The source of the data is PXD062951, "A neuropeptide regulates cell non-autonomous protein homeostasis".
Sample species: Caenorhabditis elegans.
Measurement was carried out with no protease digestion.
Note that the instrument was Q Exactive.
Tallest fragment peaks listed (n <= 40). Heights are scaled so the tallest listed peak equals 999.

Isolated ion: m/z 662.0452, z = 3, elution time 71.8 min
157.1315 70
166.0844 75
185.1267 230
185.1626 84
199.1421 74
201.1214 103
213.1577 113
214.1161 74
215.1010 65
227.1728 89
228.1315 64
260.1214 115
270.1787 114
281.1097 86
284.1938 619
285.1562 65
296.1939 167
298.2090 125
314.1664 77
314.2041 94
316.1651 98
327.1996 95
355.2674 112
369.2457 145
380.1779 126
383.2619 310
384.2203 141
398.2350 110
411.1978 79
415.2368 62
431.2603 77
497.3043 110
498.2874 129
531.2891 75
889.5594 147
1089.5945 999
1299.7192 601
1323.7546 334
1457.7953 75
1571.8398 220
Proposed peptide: ISLVNGTPLPPLSHVKAPGS, probable, 90%
Monoisotopic mass: 1983.1153 Da | Precursor mass error: -0.8 ppm | Matched intensity: 40% | Source protein: KASH (Klarsicht/ANC-1/Syne Homology) Domain Protein (kdp-1, Q95PZ1) | Neutral mass: 1983.114 Da
Interpreted peaks: [(201.1214, "b2+"), (260.1214, "y3+"), (296.1939, "b3-H2O+"), (314.2041, "b3+"), (327.1996, "int LVN"), (384.2203, "int LVNG"), (1089.5945, "y11+"), (1299.7192, "y13+"), (1457.7953, "y15+"), (1571.8398, "y16+")]